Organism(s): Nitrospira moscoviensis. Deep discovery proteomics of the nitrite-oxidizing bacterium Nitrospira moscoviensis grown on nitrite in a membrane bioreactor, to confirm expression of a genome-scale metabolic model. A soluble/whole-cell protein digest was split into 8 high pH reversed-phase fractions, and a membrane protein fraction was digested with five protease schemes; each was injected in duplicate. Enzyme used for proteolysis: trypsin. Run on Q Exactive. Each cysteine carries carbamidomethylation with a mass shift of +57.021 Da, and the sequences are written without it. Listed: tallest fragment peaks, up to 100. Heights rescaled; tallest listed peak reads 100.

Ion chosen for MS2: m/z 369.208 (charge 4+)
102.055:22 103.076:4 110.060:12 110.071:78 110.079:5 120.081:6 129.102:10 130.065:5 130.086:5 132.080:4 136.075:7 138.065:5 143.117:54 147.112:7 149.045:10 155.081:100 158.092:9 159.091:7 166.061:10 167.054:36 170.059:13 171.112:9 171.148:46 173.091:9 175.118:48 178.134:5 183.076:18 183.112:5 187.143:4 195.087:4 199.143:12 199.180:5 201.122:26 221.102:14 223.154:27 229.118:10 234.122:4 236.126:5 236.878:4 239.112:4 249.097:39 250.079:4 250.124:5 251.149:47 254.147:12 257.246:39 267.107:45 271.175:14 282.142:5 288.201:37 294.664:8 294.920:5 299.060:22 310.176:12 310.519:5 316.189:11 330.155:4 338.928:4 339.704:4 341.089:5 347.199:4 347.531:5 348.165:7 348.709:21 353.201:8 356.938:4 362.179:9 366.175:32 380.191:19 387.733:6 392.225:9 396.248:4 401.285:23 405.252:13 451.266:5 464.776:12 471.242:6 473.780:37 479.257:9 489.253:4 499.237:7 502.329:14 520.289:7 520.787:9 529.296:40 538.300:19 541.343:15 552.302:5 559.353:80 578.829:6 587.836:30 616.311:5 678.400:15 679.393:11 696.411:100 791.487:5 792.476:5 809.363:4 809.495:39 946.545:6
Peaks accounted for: a1 102.055 | imm. H 110.071 | internal AV-CO 143.117 | y1-NH3 158.092 | internal AV 171.112 | internal VV-CO 171.148 | a2 173.091 | y1 175.118 | b2-H2O 183.076 | internal HG 195.087 | internal VV 199.143 | internal VE-CO 201.122 | internal HL-CO 223.154 | internal VE 229.118 | internal EH-CO 239.112 | internal EH-H2O 249.097 | internal HL 251.149 | internal EH 267.107 | y2-NH3 271.175 | b3-H2O 282.142 | y2 288.201 | y8+++ 316.189 | y6-H2O++ 339.704 | internal VEH-H2O 348.165 | y6++ 348.709 | internal EHL-H2O 362.179 | internal VEH 366.175 | internal EHL 380.191 | y10+++ 392.225 | y7-H2O++ 396.248 | y3 401.285 | y7++ 405.252 | y8-H2O++ 464.776 | y8++ 473.780 | internal VEHL 479.257 | y4 502.329 | y9-H2O++ 529.296 | y9++ 538.300 | y5-H2O 541.343 | y5 559.353 | y10-H2O++ 578.829 | y10++ 587.836 | y6-H2O 678.400 | y6 696.411 | y7-H2O 791.487 | y7-NH3 792.476 | y7 809.495 | y8 946.545
First choice: EAVVEHLHGTILR (0.99)
Mods: none | Formula: C65H108N20O19 | Intensity explained: 69% | Backbone bonds with an ion: 10 of 12 | Protein: Putative Histidine kinase family (NITMOv2_2701, A0A0K2GER9) | Position in protein: 643-655 | Organism: Nitrospira moscoviensis | Order not shown by the fragments: E1-V3